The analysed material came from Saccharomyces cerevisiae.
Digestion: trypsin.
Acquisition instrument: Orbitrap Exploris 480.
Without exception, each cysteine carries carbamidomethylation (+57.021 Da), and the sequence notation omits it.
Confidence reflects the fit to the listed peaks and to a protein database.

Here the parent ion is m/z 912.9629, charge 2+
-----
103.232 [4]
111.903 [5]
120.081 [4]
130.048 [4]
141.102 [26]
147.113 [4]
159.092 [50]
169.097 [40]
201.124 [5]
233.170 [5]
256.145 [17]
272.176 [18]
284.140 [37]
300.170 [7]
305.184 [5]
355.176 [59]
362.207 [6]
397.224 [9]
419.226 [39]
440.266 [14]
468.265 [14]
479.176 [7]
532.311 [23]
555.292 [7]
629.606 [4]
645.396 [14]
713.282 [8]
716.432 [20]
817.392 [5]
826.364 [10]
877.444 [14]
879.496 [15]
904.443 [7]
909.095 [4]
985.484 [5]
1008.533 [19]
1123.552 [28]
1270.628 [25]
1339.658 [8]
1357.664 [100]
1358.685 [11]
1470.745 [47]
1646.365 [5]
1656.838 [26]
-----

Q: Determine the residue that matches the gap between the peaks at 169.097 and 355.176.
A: Gap of 186.079 observed, consistent with residue mass 186.079 for tryptophan (W).

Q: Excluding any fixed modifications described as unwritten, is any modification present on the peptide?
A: No.

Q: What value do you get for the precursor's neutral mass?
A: Applying (m/z − 1.00728) × 2 yields 1823.911 Da.

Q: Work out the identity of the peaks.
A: 147.113 = y1 +K; 305.184 = y3 +GT; 362.207 = y4 +G; 419.226 = y5 +G; 532.311 = y6 +I; 645.396 = y7 +L; 716.432 = y8 +A; 879.496 = y9 +Y; 1008.533 = y10 +E; 1123.552 = y11 +D; 1270.628 = y12 +F; 1357.664 = y13 +S; 1470.745 = y14 +I; 1656.838 = y15 +W; 877.444 = y16++ +P; 169.097 = b2 +AP; 355.176 = b3 +W; 468.265 = b4 +I; 555.292 = b5 +S; 817.392 = b7 +FD; 1339.658 = y13-H2O; 141.102 = a2; 440.266 = a4; 904.443 = precursor-NH3++; 201.124 = int. IS; 256.145 = int. PW-CO; 272.176 = int. WI-CO; 284.140 = int. PW; 300.170 = int. WI; 397.224 = int. PWI; 479.176 = int. SFDE; 120.081 = immonium F; 159.092 = immonium W

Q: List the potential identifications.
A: APWISFDEYALIGGGTK
Confidence in the match: confident, 99%

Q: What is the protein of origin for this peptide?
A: Small ribosomal subunit protein uS9m (MRPS9, P38120), residues 81 to 97.